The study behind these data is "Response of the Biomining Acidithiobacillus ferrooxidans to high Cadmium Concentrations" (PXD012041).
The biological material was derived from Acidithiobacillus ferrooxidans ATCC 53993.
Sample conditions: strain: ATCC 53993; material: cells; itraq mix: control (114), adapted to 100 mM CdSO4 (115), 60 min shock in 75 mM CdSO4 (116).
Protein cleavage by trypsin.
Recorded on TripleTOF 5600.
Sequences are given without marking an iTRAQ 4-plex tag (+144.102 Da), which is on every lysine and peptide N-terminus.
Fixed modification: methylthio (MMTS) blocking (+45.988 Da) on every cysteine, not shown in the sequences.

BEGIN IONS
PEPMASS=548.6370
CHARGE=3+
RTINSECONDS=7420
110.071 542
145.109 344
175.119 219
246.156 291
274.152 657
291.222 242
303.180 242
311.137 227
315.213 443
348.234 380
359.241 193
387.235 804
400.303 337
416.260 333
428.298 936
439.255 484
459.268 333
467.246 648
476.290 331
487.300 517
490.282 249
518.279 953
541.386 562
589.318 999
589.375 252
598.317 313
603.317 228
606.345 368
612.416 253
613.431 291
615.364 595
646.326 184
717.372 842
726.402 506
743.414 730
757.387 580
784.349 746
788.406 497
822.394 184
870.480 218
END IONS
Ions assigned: b_4 589.318, b_3 518.279, b_5 717.372, b_2 387.235, y_7 743.414, b_1 274.152, y_6 615.364, y_5 487.300, y_7-NH3 726.402, b_6 788.406, tag ion 145.109, y_4 416.260, a_1 246.156, a_3 490.282, y_3 303.180, y_1 175.119, a_2 359.241
Plausible peptides:
1) EIMAQALQQALAGR (0.99)
PTMs: only the fixed ones
Formula: C67[13C]3H122N21[15N]O21S
Theoretical neutral mass: 1642.8947 Da
Intensity explained: 50%
Backbone bonds with an ion: 12 of 13
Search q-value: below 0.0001
From protein: Polyribonucleotide nucleotidyltransferase (pnp, B5EMD4)
Observed mass: 1642.889 Da